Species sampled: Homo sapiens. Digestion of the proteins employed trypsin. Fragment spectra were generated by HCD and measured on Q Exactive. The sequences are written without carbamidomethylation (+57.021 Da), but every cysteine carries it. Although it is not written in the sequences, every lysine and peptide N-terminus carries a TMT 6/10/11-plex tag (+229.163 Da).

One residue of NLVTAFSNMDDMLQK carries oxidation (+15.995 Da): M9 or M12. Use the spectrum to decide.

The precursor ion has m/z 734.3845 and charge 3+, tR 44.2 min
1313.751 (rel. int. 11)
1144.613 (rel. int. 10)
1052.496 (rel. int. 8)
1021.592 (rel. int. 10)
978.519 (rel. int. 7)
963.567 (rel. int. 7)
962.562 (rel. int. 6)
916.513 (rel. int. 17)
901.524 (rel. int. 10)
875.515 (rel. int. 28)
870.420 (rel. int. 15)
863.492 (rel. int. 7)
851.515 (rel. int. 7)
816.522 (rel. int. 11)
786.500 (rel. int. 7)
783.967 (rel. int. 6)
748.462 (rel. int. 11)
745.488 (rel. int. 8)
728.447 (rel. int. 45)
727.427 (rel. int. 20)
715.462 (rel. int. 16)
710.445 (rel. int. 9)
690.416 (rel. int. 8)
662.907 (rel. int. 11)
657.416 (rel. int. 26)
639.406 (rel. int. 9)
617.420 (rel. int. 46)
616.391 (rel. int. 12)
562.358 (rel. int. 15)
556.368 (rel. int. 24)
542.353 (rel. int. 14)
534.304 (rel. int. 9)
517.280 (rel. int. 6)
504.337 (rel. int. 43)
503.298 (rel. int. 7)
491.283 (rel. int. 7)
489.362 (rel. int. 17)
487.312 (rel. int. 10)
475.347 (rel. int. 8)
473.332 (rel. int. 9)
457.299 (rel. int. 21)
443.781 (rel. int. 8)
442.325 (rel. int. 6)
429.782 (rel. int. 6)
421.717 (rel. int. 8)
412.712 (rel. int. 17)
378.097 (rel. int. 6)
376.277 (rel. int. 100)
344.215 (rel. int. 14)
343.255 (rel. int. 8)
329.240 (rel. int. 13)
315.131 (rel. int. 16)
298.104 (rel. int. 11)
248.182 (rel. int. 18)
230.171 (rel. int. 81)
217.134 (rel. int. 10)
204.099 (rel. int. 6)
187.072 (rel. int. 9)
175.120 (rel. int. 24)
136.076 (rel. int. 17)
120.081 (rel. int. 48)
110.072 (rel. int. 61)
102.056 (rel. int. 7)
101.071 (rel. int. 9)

M9 bears the modification, and the peptide is NLVTAFSNM[+15.9949]DDMLQK. Take y4 at 748.462, y5 at 863.492 and y6 at 978.519: this evidence fits M9 and not M12.

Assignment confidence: secure
What each peak is:
m/z 101.071: immonium Q
m/z 120.081: immonium F
m/z 230.171: whole tag
m/z 344.215: b1
m/z 376.277: y1
m/z 378.097: M[+15.9949]DD internal
m/z 457.299: b2
m/z 487.312: y2-NH3
m/z 504.337: y2
m/z 556.368: b3
m/z 617.420: y3
m/z 639.406: b4-H2O
m/z 657.416: b4
m/z 710.445: b5-H2O
m/z 728.447: b5
m/z 748.462: y4
m/z 863.492: y5
m/z 875.515: b6
m/z 962.562: b7
m/z 963.567: b7 M+1
m/z 978.519: y6